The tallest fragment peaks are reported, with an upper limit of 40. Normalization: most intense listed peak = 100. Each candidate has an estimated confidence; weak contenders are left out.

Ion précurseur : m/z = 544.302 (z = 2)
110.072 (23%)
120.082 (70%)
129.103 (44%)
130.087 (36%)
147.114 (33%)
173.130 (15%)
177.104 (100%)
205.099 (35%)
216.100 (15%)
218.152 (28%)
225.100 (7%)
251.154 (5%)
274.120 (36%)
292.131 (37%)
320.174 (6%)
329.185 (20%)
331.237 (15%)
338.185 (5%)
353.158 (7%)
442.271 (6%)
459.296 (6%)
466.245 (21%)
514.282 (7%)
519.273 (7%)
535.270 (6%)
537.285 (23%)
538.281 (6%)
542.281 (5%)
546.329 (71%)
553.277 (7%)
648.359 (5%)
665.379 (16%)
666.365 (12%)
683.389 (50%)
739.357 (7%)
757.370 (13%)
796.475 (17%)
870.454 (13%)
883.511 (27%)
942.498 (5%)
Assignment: GFSLHSQLAK (99%)
PTMs: none
Calculated mass: 1086.5822 Da
Intensity explained: 92%
Bond coverage: 8 of 9
Precursor neutral mass: 1086.589 Da
Order taken from the database: G1-F2
Assignments:
mz,ion
110.072,immonium H
120.082,immonium F
129.103,y1-H2O+
130.087,y1-NH3+
147.114,y1+
177.104,a2+
205.099,b2+
216.100,int SQ
218.152,y2+
225.100,int HS
251.154,int LH
274.120,b3-H2O+
292.131,b3+
320.174,int SLH-H2O
329.185,int SQL
331.237,y3+
338.185,int SLH
353.158,int HSQ
442.271,y4-NH3+
459.296,y4+
466.245,int LHSQ
514.282,a5+
542.281,b5+
546.329,y5+
665.379,y6-H2O+
666.365,y6-NH3+
683.389,y6+
739.357,b7-H2O+
757.370,b7+
796.475,y7+
870.454,b8+
883.511,y8+

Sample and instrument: The biological source of the sample is Homo sapiens. Peptides were fragmented with HCD.